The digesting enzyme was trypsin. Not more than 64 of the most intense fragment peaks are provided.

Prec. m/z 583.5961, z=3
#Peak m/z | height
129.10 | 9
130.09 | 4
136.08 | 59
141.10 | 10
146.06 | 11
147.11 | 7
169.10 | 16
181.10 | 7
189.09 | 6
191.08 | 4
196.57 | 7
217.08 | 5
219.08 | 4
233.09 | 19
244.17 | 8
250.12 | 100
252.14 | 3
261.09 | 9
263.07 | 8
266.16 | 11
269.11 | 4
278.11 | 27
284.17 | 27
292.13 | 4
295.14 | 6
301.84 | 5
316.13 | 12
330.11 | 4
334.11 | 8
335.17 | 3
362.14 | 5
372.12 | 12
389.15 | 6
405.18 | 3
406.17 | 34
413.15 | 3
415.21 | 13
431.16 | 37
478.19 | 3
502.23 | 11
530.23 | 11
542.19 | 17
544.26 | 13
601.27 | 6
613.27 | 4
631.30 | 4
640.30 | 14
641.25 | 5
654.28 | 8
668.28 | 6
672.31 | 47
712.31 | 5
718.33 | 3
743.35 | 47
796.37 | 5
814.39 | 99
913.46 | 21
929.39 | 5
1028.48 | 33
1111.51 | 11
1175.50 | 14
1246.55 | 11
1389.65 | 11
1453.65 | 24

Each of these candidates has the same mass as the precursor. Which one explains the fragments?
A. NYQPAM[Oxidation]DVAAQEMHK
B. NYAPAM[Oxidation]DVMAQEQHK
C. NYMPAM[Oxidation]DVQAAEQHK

A: NYQPAM[Oxidation]DVAAQEMHK. The number of matched b and y ions is 13 for A, 4 for B and 3 for C.

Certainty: 99%
Marked peaks: 250.12 -> a2, 814.39 -> y7, 136.08 -> imm Y, 743.35 -> y6, 672.31 -> y5, 431.16 -> int. PAM[Oxidation]D, 406.17 -> b3, 1028.48 -> y9, 278.11 -> b2, 284.17 -> y2, 1453.65 -> y13-H2O, 913.46 -> y8, 169.10 -> int. PA, 1175.50 -> y10, 415.21 -> y3, 544.26 -> y4, 316.13 -> int. PAM[Oxidation], 1246.55 -> y11, 530.23 -> int. PAM[Oxidation]DV, 266.16 -> y2-H2O, 141.10 -> int. PA-CO, 261.09 -> b2-NH3, 129.10 -> y1-H2O, 334.11 -> int. AM[Oxidation]D, 263.07 -> int. M[Oxidation]D, 147.11 -> y1, 389.15 -> b3-NH3, 796.37 -> y7-H2O, 362.14 -> int. M[Oxidation]DV, 269.11 -> int. MH, 130.09 -> y1-NH3, 219.08 -> int. AM[Oxidation], 292.13 -> int. YQ